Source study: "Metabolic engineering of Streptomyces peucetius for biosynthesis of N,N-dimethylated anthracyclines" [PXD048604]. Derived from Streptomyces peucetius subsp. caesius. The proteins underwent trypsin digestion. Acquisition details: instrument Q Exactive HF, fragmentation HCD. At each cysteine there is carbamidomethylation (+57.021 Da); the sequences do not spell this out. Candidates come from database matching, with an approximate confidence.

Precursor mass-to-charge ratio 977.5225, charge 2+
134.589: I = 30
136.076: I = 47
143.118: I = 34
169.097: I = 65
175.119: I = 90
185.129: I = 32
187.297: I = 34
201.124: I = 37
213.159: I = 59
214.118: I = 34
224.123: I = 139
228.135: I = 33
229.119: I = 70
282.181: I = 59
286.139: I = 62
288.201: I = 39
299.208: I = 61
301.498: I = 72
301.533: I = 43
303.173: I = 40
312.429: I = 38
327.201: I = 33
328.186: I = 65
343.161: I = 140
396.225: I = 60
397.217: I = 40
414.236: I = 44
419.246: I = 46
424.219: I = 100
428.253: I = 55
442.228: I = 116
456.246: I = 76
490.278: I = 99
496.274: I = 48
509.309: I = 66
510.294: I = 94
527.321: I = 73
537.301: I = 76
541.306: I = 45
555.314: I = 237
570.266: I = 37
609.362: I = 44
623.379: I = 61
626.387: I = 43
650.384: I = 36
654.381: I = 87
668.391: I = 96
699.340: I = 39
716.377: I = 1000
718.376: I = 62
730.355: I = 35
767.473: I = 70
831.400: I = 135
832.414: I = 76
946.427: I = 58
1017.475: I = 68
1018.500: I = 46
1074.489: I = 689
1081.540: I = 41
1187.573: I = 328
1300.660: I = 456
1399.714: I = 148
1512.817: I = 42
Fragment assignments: 175.119 [y1], 288.201 [y2], 419.246 [y3], 490.278 [y4], 716.377 [y6], 831.400 [y7], 946.427 [y8], 1017.475 [y9], 1074.489 [y10], 1187.573 [y11], 1300.660 [y12], 1399.714 [y13], 1512.817 [y14], 214.118 [b3], 327.201 [b4], 442.228 [b5], 555.314 [b6], 654.381 [b7], 767.473 [b8], 699.340 [y6-NH3], 424.219 [b5-H2O], 537.301 [b6-H2O], 299.208 [a4], 414.236 [a5], 527.321 [a6], 626.387 [a7], 201.124 [internal LD-CO], 213.159 [internal LV], 228.135 [internal GGL], 229.119 [internal LD], 286.139 [internal GLD], 328.186 [internal DLV], 343.161 [internal GGLD]
Best hit: VGGLDLVLIGADDPEAMLR
How sure: very high
Mods: none
Molecular formula: C85H144N22O28S
Cleavages seen: 15 of 18
Taxon: Streptomyces peucetius